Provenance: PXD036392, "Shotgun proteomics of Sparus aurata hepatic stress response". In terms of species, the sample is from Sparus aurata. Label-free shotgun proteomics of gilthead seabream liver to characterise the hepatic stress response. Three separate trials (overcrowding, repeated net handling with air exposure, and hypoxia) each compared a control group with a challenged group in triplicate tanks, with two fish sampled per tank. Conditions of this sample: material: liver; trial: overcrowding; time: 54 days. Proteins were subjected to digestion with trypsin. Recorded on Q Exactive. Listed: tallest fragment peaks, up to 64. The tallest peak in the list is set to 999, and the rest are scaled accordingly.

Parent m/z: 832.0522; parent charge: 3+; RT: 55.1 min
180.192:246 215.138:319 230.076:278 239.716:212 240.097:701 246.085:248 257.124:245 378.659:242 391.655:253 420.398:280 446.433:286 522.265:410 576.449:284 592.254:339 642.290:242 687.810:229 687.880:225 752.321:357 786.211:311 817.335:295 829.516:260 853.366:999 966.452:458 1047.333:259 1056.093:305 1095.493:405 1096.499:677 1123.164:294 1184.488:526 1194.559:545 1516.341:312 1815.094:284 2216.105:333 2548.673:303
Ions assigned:
ion	m/z
y4	522.27
y6	752.32
y7	853.37
y8	966.45
y9	1095.49
y10	1194.56
b2	257.12
b2-NH3	240.10
b13-NH3	1184.49
b13-H2O 2+	592.25
internal-LT	215.14
internal-ND	230.08
Peptide candidates:
* QQQSGGGGGSKNDVVELTDDNFNK	0.90
Molecular formula: C101H160N32O42; Theoretical neutral mass: 2493.1368 Da; Precursor error: -0.8 ppm; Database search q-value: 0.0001; Source protein: Protein disulfide-isomerase A6 (PDIA6, A0A671WDS1); Position in protein: 154-177; Precursor neutral mass: 2493.135 Da